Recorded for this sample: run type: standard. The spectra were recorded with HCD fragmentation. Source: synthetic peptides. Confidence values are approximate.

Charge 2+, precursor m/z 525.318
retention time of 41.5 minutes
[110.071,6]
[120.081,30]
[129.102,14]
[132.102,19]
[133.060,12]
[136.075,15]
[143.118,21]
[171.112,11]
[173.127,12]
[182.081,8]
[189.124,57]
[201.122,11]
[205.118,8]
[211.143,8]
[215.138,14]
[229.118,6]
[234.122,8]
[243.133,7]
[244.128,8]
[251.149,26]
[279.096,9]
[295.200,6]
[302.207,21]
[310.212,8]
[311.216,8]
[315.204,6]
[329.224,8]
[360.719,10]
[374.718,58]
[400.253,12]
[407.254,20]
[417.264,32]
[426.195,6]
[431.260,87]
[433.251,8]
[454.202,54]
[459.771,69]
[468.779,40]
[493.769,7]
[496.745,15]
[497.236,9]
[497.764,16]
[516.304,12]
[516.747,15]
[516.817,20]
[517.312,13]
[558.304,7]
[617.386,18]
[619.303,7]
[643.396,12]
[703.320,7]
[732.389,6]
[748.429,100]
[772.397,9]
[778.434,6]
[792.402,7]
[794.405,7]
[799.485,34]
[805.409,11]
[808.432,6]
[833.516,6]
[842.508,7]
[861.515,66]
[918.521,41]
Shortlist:
1) LHRPIMIGI (near certain, 99%)
Formula: C48H84N14O10S
Theoretical neutral mass: 1048.6216 Da
Explained intensity: 59%
Matched peaks: 110.071 = immonium H, 132.102 = y1, 171.112 = y2-H2O, 189.124 = y2, 211.143 = int. PI, 251.149 = b2, 302.207 = y3, 374.718 = b6^2, 400.253 = y7^2, 407.254 = b3, 431.260 = b7^2, 433.251 = y4, 459.771 = b8^2, 468.779 = y8^2, 516.304 = parent-H2O^2, 617.386 = b5, 748.429 = b6, 799.485 = y7, 833.516 = a7, 861.515 = b7, 918.521 = b8